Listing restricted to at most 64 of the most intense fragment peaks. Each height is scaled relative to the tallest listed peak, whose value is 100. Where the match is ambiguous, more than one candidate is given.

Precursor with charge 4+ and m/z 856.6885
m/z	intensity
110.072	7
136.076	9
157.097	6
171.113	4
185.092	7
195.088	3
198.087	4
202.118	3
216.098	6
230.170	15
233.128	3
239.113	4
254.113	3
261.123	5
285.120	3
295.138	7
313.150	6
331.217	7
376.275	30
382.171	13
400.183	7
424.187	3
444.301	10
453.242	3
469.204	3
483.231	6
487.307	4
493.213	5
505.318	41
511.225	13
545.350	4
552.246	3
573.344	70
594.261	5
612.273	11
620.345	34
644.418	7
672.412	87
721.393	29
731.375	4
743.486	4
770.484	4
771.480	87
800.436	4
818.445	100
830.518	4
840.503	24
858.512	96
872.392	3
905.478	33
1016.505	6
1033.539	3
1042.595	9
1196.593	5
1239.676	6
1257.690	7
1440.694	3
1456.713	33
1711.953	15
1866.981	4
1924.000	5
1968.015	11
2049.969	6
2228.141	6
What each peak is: 376.28 y1 | 505.32 y2 | 620.35 y3 | 721.39 y4 | 818.45 y5 | 905.48 y6 | 453.24 y6(2+) | 1033.54 y7 | 1196.59 y8 | 1456.71 y10 | 331.22 b1 | 444.30 b2 | 573.34 b3 | 672.41 b4 | 771.48 b5 | 858.51 b6 | 1042.60 b8 | 1257.69 b10 | 1866.98 b17 | 1968.02 b18 | 2228.14 b20 | 487.31 y2-18 | 800.44 y5-18 | 1016.51 y7-17 | 2049.97 y17-18 | 840.50 b6-18 | 1239.68 b10-18 | 545.35 a3 | 644.42 a4 | 743.49 a5 | 830.52 a6 | 157.10 int. SP-28 | 185.09 int. SP | 195.09 int. GH | 198.09 int. SQ-18 | 216.10 int. SQ | 233.13 int. PY-28 | 239.11 int. HT | 261.12 int. PY | 295.14 int. PSQ-18 | 313.15 int. PSQ | 400.18 int. SPSQ | 424.19 int. PYY | 552.25 int. PYYQ | 110.07 imm. H | 136.08 imm. Y | 230.17 tag ion
Candidate: (tmt)-TLEVVSPSQSVTGSAGHTPYYQSPTDEK(tmt) (almost certain, 99%)
PTMs: a TMT 6/10/11-plex tag on the N-terminus and a TMT 6/10/11-plex tag on K28
Explained intensity: 90%
Bond coverage: 18 of 27
Protein: Microtubule-associated protein 1B (MAP1B, P46821)
Residues: 1317-1344
Precursor neutral mass: 3422.725 Da

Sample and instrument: Biological source: Homo sapiens. Recorded for this sample: strain: hiPSC-derived retinal pigment epithelium (from IMR-90 fibroblast iPSCs); material: cells. The digesting enzyme was trypsin. The spectra were recorded on Q Exactive. Processing: isotope clusters collapsed and converted to charge 1; other peaks left as measured.